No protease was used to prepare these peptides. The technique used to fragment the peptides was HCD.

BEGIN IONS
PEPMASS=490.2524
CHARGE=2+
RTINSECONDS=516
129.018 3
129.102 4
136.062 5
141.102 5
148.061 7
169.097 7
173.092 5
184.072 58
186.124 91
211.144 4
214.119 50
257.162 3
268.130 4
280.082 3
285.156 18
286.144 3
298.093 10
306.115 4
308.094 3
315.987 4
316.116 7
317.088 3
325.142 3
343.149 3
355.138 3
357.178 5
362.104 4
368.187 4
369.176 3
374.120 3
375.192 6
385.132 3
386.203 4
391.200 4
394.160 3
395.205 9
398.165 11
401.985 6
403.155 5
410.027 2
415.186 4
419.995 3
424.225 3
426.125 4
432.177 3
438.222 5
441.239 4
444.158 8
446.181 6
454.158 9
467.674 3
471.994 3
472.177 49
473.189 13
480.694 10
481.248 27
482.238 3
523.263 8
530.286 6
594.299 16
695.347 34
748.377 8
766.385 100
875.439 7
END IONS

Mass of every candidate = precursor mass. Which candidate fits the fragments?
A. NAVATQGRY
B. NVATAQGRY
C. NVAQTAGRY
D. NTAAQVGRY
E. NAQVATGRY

Choice B, NVATAQGRY. A count of matched b and y ions gives 4 for A, 8 for B, 5 for C, 1 for D and 1 for E.

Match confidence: 99%
Explained peaks: y7 766.39; a2 186.12; b2 214.12; y6 695.35; precursor-H2O++ 481.25; b3 285.16; y5 594.30; y3 395.21; y4 523.26; y7-H2O 748.38; internal AT 173.09; b8-NH3++ 391.20; b4 386.20; b3-NH3 268.13; y8-H2O++ 424.23; b4-NH3 369.18; a3 257.16